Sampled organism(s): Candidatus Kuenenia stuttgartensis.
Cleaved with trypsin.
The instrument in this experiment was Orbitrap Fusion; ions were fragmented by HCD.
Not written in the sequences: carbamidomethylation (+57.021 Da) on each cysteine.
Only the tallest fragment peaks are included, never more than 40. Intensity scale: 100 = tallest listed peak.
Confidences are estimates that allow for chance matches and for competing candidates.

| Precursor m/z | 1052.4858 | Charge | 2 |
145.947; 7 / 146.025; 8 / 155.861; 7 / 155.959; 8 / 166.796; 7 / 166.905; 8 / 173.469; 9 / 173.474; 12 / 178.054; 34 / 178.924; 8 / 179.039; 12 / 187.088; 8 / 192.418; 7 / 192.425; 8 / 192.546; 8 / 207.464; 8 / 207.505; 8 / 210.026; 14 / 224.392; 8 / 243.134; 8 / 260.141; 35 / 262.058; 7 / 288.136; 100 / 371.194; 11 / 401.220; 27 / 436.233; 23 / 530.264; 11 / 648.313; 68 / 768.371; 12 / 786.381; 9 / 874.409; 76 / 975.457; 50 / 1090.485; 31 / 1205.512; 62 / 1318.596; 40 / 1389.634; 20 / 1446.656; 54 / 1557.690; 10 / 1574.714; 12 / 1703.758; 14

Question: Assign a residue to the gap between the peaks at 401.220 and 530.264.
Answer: It works out to 129.044, which fits glutamate (E) (residue mass 129.043).

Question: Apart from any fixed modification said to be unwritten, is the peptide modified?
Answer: The answer is no.

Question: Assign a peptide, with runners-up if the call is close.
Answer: TWIEQGAIDDTPEPDFNR, 0.99

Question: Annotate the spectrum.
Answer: 436.233 = y3, 648.313 = y5, 874.409 = y7, 975.457 = y8, 1090.485 = y9, 1205.512 = y10, 1318.596 = y11, 1389.634 = y12, 1446.656 = y13, 1574.714 = y14, 1703.758 = y15, 288.136 = b2, 401.220 = b3, 530.264 = b4, 786.381 = b7, 1557.690 = y14-NH3, 768.371 = b7-H2O, 260.141 = a2, 243.134 = int IE, 371.194 = int IEQ

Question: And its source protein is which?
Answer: Putative (Diheme) protein (KsCSTR_35950, Q1Q6M1, Kuenenia stuttgartiensis), residues 167 to 184.

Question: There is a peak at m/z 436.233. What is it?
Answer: m/z 436.233, ion y3, the last 3 residues (FNR), charge 1+.

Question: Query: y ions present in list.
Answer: y3, y5, y7, y8, y9, y10, y11, y12, y13, y14 and y15.

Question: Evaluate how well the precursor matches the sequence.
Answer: The expected m/z is 1052.4845, making the error +1.2 ppm.